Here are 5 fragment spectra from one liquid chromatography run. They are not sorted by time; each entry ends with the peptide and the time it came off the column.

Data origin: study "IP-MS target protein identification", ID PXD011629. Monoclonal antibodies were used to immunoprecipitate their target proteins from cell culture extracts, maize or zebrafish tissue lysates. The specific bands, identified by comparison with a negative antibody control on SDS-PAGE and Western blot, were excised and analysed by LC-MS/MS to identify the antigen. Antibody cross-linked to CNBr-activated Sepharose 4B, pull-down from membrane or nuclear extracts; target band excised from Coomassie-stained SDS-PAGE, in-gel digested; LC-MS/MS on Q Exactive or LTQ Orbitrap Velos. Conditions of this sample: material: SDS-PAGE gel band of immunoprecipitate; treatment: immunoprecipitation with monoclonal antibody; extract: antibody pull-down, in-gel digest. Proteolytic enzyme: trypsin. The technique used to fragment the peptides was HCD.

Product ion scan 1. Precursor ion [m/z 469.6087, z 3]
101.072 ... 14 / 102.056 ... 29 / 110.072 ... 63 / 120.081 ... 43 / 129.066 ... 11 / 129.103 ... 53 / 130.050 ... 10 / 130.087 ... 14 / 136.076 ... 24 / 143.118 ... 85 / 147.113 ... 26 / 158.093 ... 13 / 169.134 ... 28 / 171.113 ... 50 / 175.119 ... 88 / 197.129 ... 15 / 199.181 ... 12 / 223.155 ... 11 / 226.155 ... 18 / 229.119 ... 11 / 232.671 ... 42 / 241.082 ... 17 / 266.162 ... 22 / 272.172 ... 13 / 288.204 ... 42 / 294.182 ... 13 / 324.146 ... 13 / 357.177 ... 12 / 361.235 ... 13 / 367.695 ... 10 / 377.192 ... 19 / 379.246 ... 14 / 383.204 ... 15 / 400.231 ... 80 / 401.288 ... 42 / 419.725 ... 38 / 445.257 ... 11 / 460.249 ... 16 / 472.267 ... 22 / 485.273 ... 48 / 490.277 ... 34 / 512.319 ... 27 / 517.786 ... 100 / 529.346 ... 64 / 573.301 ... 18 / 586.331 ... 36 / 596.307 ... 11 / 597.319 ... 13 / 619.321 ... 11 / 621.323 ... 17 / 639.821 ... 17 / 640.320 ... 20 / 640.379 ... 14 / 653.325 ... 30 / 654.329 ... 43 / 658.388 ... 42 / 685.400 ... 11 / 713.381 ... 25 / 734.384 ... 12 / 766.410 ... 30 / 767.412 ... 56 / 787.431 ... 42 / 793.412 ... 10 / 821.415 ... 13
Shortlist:
1. HKLIQEEQILR - 99%
What each peak is: 101.072 imm(Q); 102.056 imm(E); 110.072 imm(H); 158.093 y1-NH3; 175.119 y1; 266.162 b2; 288.204 y2; 361.235 b3-H2O; 379.246 b3; 401.288 y3; 512.319 y4-NH3; 529.346 y4; 640.379 y5-H2O; 658.388 y5; 787.431 y6
Further peaks fit a co-eluting peptide: TYKEVVVSVPQR (3+, m/z 468.93): 400.231 y3; 586.331 y5; 621.323 b5; 685.400 y6
tR = 32.5 min

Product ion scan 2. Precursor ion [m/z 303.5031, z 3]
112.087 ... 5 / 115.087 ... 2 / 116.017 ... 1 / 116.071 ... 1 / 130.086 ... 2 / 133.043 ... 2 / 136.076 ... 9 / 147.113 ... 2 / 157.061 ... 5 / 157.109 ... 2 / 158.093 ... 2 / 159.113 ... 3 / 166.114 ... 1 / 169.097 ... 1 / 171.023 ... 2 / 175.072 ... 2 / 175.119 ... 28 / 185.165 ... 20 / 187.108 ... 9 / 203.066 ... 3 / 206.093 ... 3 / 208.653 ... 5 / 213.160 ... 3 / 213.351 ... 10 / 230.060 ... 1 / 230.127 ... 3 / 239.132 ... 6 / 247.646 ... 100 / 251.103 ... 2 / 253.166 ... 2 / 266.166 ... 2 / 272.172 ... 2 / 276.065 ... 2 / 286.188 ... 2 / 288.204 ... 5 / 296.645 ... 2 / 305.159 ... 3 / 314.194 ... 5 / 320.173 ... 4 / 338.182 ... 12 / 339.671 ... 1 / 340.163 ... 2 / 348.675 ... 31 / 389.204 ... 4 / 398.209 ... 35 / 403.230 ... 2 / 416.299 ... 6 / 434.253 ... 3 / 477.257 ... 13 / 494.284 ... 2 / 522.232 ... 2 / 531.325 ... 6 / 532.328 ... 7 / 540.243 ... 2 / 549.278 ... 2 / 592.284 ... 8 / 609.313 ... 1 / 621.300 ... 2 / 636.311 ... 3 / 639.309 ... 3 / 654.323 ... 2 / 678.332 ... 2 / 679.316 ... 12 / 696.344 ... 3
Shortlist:
1. LVSDYRR - 99%
What each peak is: 112.087 imm(R-NH3); 136.076 imm(Y); 157.109 y1-H2O; 158.093 y1-NH3; 159.113 VS-CO internal; 166.114 y2^2+; 169.097 VS-H2O internal; 175.072 SD-CO internal; 175.119 y1; 185.165 a2; 187.108 VS internal; 203.066 SD internal; 213.160 b2; 239.132 y3-NH3^2+; 247.646 y3^2+; 296.645 y4-NH3^2+; 305.159 y4^2+; 314.194 y2-NH3; 320.173 YR internal; 339.671 y5-H2O^2+; 340.163 y5-NH3^2+; 348.675 y5^2+; 389.204 y6-H2O^2+; 398.209 y6^2+; 477.257 y3-NH3; 494.284 y3; 522.232 SDYR internal; 592.284 y4-NH3; 609.313 y4; 678.332 y5-H2O; 679.316 y5-NH3; 696.344 y5
tR = 21.7 min

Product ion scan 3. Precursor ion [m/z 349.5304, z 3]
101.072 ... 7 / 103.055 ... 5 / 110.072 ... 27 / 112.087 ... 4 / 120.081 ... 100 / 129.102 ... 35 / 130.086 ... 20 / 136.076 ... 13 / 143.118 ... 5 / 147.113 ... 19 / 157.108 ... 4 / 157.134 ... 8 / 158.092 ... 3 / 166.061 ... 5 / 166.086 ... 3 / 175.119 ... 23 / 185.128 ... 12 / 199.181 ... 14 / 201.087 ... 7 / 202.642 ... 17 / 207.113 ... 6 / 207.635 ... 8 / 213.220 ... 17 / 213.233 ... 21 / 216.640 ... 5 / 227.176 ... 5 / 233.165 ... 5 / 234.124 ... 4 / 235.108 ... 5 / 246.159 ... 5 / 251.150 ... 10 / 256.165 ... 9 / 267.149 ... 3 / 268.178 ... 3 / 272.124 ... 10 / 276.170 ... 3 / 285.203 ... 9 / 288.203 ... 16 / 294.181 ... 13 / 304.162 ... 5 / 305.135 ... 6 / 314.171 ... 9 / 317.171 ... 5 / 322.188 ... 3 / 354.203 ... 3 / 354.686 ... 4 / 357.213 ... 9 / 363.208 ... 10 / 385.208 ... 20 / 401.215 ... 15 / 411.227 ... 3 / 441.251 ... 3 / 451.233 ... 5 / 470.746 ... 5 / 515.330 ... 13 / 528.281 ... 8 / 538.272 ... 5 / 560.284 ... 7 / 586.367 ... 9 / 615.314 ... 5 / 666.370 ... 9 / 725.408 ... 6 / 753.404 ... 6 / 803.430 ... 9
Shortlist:
1. RKFSSFFK - 99%
What each peak is: 112.087 imm(R-NH3); 120.081 imm(F); 129.102 y1-H2O; 130.086 y1-NH3; 147.113 y1; 207.635 b3-H2O^2+; 216.640 b3^2+; 251.150 b4-H2O^2+; 268.178 b2-NH3; 276.170 y2-H2O; 285.203 b2; 294.181 y2; 441.251 y3; 528.281 y4; 615.314 y5; 725.408 a6; 753.404 b6
tR = 33.6 min

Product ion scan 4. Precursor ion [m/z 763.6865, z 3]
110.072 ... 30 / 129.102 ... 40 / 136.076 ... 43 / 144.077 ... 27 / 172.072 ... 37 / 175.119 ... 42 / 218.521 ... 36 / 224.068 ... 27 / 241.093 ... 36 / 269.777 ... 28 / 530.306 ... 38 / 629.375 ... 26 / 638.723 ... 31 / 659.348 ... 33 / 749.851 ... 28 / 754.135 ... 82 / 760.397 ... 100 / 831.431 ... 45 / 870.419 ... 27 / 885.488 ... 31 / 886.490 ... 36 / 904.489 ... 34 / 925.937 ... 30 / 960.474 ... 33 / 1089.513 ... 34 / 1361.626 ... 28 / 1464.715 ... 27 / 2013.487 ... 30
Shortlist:
1. NGSYQGALHNASEEATEQNIR - 99%
What each peak is: 110.072 imm(H); 136.076 imm(Y); 144.077 a2; 172.072 b2; 175.119 y1; 241.093 b3-H2O; 530.306 y4; 659.348 y5; 749.851 y13^2+; 760.397 y6; 831.431 y7; 870.419 y16^2+; 925.937 y17-NH3^2+; 960.474 y8; 1089.513 y9; 1361.626 y12
tR = 32.9 min

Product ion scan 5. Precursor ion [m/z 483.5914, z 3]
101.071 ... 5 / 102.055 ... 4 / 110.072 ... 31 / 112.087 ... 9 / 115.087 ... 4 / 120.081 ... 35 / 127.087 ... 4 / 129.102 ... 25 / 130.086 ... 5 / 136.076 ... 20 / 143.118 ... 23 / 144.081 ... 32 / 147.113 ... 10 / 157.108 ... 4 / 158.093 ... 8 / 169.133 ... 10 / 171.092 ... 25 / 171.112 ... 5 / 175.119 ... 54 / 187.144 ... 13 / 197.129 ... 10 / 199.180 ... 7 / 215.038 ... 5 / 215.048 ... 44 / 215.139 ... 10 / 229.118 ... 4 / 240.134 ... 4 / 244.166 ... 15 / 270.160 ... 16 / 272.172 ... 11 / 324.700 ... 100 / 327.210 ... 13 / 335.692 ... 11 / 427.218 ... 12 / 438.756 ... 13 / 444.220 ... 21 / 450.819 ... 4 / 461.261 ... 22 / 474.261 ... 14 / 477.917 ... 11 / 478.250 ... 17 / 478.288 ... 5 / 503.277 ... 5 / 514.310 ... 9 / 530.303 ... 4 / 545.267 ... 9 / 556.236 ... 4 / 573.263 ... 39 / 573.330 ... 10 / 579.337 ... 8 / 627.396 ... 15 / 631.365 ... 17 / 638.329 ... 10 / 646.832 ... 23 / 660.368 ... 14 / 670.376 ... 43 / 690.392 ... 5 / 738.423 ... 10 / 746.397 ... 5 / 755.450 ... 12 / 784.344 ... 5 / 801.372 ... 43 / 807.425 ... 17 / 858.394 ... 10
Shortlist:
1. RASEELDGLFRR - 99%
What each peak is: 102.055 imm(E); 112.087 imm(R-NH3); 120.081 imm(F); 143.118 GL-CO internal; 157.108 y1-H2O; 158.093 b3^2+; 171.112 GL internal; 175.119 y1; 229.118 LD internal; 324.700 y5^2+; 438.756 y7^2+; 444.220 b4; 461.261 y3-NH3; 477.917 precursor-NH3^3+; 478.250 precursor-NH3^3+ isotope; 478.288 y3; 503.277 y8^2+; 545.267 a5; 556.236 b5-NH3; 573.263 b5; 631.365 y5-NH3; 646.832 y11^2+; 746.397 y6-NH3; 784.344 b7-NH3; 801.372 b7; 858.394 b8
tR = 38.5 min